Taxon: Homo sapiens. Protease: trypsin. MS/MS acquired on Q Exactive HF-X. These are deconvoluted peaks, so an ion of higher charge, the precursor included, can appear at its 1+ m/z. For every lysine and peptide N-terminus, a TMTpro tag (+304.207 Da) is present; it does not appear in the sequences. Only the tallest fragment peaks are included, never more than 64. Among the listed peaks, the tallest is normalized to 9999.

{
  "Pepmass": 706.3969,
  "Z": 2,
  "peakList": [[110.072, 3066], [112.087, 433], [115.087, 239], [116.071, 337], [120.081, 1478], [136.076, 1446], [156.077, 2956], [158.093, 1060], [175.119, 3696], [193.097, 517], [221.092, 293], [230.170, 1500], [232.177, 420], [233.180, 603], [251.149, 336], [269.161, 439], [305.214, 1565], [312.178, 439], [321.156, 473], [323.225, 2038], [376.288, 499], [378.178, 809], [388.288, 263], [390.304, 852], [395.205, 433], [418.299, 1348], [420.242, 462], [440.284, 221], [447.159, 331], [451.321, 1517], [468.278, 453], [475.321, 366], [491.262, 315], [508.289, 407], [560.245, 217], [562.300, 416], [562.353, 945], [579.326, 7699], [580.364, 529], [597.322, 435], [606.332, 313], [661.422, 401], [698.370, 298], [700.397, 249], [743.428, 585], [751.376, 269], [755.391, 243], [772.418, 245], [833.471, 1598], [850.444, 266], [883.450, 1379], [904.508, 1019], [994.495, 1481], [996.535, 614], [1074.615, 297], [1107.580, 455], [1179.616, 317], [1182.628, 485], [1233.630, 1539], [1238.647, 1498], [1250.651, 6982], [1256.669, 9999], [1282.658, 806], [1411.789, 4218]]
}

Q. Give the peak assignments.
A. y1 +R = 175.119; y3 +GY = 395.205; y4 +L = 508.289; y5 +A = 579.326; y7 +GD = 751.376; y8 +V = 850.444; y10 +GS = 994.495; b1 +L = 418.299; b2 +G = 475.321; b3 +S = 562.353; b4 +V = 661.422; b6 +GD = 833.471; b7 +A = 904.508; b9 +LG = 1074.615; y1-NH3 = 158.093; y2-NH3 = 321.156; y3-NH3 = 378.178; y4-NH3 = 491.262; y5-NH3 = 562.300; a1 = 390.304; parent = 1411.789; imm. R-NH3 = 112.087; imm. Y = 136.076; tag ion = 305.214

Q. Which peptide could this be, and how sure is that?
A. LGSVGDALGYR (confidence 99%)

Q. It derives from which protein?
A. Inactive ADP-ribosyltransferase ARH2 (ADPRHL1, Q8NDY3), residues 10 to 20.

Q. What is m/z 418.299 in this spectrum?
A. That's b1 at m/z 418.299, in other words the first residue (L), charge 1+.

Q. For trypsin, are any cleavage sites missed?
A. No missed cleavages.